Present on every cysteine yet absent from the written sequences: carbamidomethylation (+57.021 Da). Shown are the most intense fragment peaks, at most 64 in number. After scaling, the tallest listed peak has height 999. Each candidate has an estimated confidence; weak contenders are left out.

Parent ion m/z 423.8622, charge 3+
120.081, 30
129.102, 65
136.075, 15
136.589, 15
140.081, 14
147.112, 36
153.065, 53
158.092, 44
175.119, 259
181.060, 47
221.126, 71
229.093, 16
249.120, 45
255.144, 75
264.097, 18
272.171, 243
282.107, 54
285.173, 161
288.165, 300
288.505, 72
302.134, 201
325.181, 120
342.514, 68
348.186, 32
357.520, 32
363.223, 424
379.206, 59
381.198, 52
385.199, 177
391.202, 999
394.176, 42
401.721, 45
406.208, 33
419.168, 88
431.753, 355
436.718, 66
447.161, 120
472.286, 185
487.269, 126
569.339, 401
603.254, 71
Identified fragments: y2(2+) (136.589), y1-NH3 (158.092), y1 (175.119), b2-H3PO4 (181.060), y2-NH3 (255.144), y2 (272.171), y5(2+) (285.173), b5-H3PO4(2+) (302.134), y6(2+) (363.223), p-H3PO4(3+) (391.202), b7-H3PO4(2+) (394.176), y7(2+) (431.753), b4-H3PO4 (447.161), y4 (472.286), y8-H2O(2+) (487.269), y5 (569.339)
Peptide candidates:
1) (pyro)-QS(ph)EHRPSLPR	99%
Theoretical neutral mass: 1268.5663 Da
Mass error: -1.2 ppm
Backbone bonds with an ion: 6 of 9
Source protein: Inositol 1,4,5-triphosphate receptor associated 2 (IRAG2, Q12912)

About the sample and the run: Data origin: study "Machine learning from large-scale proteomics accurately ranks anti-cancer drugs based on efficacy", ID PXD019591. Taxonomy: Homo sapiens. Sample details: material: cancer cell line. Enzyme: trypsin. MS used: Q Exactive Plus.